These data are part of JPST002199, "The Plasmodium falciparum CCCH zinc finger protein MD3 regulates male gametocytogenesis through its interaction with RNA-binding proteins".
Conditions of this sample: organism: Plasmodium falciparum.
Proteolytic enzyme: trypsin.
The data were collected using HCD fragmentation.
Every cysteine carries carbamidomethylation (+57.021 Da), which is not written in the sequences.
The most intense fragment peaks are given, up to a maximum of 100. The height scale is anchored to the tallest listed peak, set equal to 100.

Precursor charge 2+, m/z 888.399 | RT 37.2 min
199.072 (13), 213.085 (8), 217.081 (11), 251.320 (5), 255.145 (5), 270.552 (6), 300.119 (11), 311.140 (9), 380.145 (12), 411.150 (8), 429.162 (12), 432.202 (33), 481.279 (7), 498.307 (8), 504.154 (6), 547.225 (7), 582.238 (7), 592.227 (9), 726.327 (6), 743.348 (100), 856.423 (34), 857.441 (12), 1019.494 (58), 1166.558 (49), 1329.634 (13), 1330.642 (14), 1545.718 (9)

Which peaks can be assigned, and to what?
y3 +CPR at 432.202; y4 +D at 547.225; y6 +PV at 743.348; y7 +L at 856.423; y8 +Y at 1019.494; y9 +F at 1166.558; y10 +Y at 1329.634; y12 +SE at 1545.718; y2-NH3 at 255.145; y6-NH3 at 726.327; b2-H2O at 213.085; b3-H2O at 300.119; b4-H2O at 429.162; b5-H2O at 592.227; int SE-H2O at 199.072; int SE at 217.081; int YF at 311.140; int SEY at 380.145; y10 13C at 1330.642

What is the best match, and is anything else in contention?
  ETSEYFYLPVDCPR [0.99]

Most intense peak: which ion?
m/z: 743.348 | Ion: y6 | Description: the last 6 residues (PVDCPR), charge 1+

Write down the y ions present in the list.
y3, y4, y6, y7, y8, y9, y10 and y12.

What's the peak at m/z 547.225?
The peak at m/z 547.225 comes from y4, that is, the last 4 residues (DCPR), charge 1+.